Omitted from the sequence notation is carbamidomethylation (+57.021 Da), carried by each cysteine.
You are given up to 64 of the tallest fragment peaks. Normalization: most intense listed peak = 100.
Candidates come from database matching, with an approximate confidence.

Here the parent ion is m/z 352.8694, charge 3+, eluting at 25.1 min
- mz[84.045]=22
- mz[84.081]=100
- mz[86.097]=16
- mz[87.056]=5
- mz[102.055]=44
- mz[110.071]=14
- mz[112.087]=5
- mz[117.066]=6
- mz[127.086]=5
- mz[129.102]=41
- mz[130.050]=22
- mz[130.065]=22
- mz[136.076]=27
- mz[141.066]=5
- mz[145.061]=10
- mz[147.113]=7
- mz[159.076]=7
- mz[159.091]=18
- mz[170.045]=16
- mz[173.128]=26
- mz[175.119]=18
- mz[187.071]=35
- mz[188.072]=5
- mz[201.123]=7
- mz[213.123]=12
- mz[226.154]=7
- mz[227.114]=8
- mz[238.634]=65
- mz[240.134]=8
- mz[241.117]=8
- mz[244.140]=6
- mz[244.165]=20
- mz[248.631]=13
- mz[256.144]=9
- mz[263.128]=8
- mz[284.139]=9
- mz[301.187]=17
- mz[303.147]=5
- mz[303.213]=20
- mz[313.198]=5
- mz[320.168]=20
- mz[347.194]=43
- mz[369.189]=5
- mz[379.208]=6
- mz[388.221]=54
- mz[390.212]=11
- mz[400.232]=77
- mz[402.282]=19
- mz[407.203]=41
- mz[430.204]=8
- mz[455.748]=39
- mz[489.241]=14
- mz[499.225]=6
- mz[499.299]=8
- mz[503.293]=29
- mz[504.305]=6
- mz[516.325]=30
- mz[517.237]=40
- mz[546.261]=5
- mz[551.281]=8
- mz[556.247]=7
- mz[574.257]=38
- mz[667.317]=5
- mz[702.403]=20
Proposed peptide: KEPWNVKR
Confidence: high, 99%
Elemental formula: C48H77N15O12; Calculated monoisotopic mass: 1055.5876 Da; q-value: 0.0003; Precursor neutral mass: 1055.586 Da; Stretches of unproven order: K1-E2
Annotated peaks:
175.119: y1
303.213: y2
402.282: y3
516.325: y4
702.403: y5
400.232: y6^2
499.299: y4-NH3
455.748: y7-H2O^2
240.134: b2-H2O
241.117: b2-NH3
347.194: precursor-NH3^3
84.045: Imm-E-H2O
84.081: Imm-K-NH3
87.056: Imm-N
102.055: Imm-E
112.087: Imm-R-NH3
159.091: Imm-W
Probably mixed in: YRSPYSGPK (3+, m/z 352.18): y1 147.113, y2 244.165, y3 301.187, y4 388.221, b3 407.203, y5 551.281, b5 667.317

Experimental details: Species: Homo sapiens. Experimental condition: strain: HEK293T; material: cells; genotype: FLAG-KAP1 overexpression. The protease used was trypsin. Acquisition details: instrument Q Exactive, fragmentation HCD.